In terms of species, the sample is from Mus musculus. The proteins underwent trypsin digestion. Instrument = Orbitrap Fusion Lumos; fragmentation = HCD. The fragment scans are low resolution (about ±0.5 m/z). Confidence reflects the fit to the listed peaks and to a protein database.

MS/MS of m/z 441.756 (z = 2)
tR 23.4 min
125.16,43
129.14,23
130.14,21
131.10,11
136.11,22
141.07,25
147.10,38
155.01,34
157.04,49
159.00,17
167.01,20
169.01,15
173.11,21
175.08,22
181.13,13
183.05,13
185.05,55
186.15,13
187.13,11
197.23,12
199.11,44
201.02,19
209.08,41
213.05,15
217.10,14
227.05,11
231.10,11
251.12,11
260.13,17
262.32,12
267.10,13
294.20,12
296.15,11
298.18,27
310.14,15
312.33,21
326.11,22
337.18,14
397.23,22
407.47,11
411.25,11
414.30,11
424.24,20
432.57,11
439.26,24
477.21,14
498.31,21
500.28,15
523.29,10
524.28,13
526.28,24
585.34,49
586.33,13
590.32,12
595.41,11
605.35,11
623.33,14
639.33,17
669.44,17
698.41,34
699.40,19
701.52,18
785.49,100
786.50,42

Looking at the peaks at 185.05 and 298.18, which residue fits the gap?
The gap is 113.13, which matches leucine or isoleucine (L/I), residue mass 113.08.

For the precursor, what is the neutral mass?
The value is 881.497 Da, the product of (m/z − 1.00728) and 2.

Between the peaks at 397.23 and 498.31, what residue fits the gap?
Here the gap is 101.08, a match for threonine (T) with its residue mass of 101.05.

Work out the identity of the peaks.
* 129.14 = y1-H2O
* 147.10 = y1
* 157.04 = a2
* 167.01 = b2-H2O
* 185.05 = b2
* 260.13 = y2
* 298.18 = b3
* 397.23 = y3
* 498.31 = y4
* 585.34 = y5
* 586.33 = y5+i
* 605.35 = b6-H2O
* 623.33 = b6
* 698.41 = y6
* 699.40 = y6+i
* 785.49 = y7
* 786.50 = y7+i

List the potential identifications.
PSISTHIK
Confidence in the match: firm, 99%

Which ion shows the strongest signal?
The signal at m/z 785.49 is annotated y7: the last 7 residues (SISTHIK), charge 1+.

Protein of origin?
Neurofilament heavy polypeptide (Nefh, P19246), residues 428 to 435.

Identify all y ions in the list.
y1, y2, y3, y4, y5, y6 and y7.